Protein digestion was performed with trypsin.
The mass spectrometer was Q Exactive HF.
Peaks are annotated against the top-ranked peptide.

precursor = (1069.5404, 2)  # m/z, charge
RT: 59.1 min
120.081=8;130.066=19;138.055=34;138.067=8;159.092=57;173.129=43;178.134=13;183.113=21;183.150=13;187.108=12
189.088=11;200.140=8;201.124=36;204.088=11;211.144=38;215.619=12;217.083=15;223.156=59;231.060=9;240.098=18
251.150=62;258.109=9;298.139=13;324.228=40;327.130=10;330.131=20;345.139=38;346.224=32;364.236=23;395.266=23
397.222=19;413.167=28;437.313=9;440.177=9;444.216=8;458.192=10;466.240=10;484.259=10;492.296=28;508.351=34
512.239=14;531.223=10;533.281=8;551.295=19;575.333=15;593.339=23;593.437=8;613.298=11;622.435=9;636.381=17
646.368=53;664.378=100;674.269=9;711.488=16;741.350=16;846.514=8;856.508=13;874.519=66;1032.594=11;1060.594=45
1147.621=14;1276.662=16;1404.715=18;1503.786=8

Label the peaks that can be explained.
251.150 [b2 +HI], 364.236 [b3 +I], 492.296 [b5 +GA], 593.339 [b6 +T], 664.378 [b7 +A], 874.519 [b9 +PL], 1060.594 [b10 +W], 1147.621 [b11 +S], 1276.662 [b12 +E], 1404.715 [b13 +Q], 1503.786 [b14 +V], 187.108 [y2-H2O], 346.224 [b3-H2O], 575.333 [b6-H2O], 646.368 [b7-H2O], 856.508 [b9-H2O], 223.156 [a2], 636.381 [a7], 1032.594 [a10], 173.129 [VT-CO internal], 183.113 [VT-H2O internal], 183.150 [PL-CO internal], 189.088 [SE-CO internal], 201.124 [VT internal], 211.144 [PL internal], 217.083 [SE internal], 231.060 [DD internal], 240.098 [EQ-H2O internal], 258.109 [EQ internal], 327.130 [SEQ-H2O internal], 330.131 [VDD internal], 345.139 [SEQ internal], 397.222 [PLW internal], 458.192 [QVDD internal], 484.259 [PLWS internal], 531.223 [WSEQ internal], 613.298 [PLWSE internal], 159.092 [imm(W)]

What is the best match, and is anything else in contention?
#1 HIIGATAPLWSEQVDDVTVS, confident, 99%

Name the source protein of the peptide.
Beta-hexosaminidase (CNMCM8927_004736, A0AAN6BRQ1, Aspergillus lentulus), residues 740 to 759 (other genes whose proteins hold it: 4).